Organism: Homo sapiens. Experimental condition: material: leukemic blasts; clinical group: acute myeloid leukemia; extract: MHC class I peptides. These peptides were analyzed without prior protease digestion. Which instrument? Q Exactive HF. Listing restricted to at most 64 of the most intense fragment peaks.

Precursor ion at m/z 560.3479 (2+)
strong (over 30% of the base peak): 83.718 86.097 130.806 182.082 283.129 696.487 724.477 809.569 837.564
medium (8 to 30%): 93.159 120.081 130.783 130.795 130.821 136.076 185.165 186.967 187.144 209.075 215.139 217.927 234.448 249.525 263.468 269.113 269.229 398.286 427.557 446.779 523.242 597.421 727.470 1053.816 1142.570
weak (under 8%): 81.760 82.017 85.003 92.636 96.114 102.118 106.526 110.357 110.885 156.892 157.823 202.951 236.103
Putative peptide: RLKNLVLTY (99%)
Mods: none | Monoisotopic mass: 1118.6812 Da | Precursor error: +0.1 ppm | Share of listed intensity explained: 46% | Source protein: Guanylate-binding protein 5 (GBP5, Q96PP8) | Residues: 290-298 | Organism: Homo sapiens | Precursor neutral mass: 1118.681 Da | Residues whose order the peaks leave open: R1-K3, N4-V6
Peak assignments: 86.097 [imm. L/I]; 136.076 [imm. Y]; 182.082 [y1]; 283.129 [y2]; 398.286 [b3]; 696.487 [a6]; 724.477 [b6]; 809.569 [a7]; 837.564 [b7]